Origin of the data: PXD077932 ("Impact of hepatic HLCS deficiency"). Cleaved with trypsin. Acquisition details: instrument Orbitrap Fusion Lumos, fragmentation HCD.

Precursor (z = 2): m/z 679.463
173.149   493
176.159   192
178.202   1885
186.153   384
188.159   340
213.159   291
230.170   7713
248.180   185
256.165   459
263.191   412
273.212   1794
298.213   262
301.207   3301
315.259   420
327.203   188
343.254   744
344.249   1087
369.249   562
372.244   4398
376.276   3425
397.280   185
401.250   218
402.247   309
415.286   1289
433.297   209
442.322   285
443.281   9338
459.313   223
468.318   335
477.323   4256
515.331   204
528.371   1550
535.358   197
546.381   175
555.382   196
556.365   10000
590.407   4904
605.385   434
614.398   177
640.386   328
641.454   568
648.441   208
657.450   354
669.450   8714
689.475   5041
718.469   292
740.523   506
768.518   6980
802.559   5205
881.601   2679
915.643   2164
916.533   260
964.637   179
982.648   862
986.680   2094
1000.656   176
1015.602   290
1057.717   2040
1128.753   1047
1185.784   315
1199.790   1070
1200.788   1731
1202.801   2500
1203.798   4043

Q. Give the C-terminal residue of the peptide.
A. K = lysine.

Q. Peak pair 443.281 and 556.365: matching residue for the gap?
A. The two peaks differ by 113.084; this matches leucine or isoleucine (L/I), residue mass 113.084.

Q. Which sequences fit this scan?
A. [+229.1629]-AAAIIVLTK[+229.1629] (99%)

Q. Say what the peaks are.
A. 556.37 = b4 | 443.28 = b3 | 669.45 = b5 | 230.17 = intact tag | 768.52 = b6 | 802.56 = y5 | 689.48 = y4 | 590.41 = y3 | 372.24 = b2 | 477.32 = y2 | 376.28 = y1 | 301.21 = b1 | 881.60 = b7 | 915.64 = y6 | 986.68 = y7 | 1057.72 = y8 | 273.21 = a1 | 528.37 = a4 | 415.29 = a3 | 344.25 = a2 | 982.65 = b8 | 641.45 = a5 | 369.25 = int. AAII | 740.52 = a6 | 256.17 = int. AAI | 213.16 = int. IV | 298.21 = int. AII | 459.31 = y2-H2O | 397.28 = int. AIIV | 964.64 = b8-H2O

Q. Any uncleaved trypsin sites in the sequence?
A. There are none.

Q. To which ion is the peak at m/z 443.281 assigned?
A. The signal at m/z 443.281 is annotated b3: the first 3 residues (AAA), charge 1+.

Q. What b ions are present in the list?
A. b1, b2, b3, b4, b5, b6, b7 and b8.

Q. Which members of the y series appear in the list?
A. y1, y2, y3, y4, y5, y6, y7 and y8.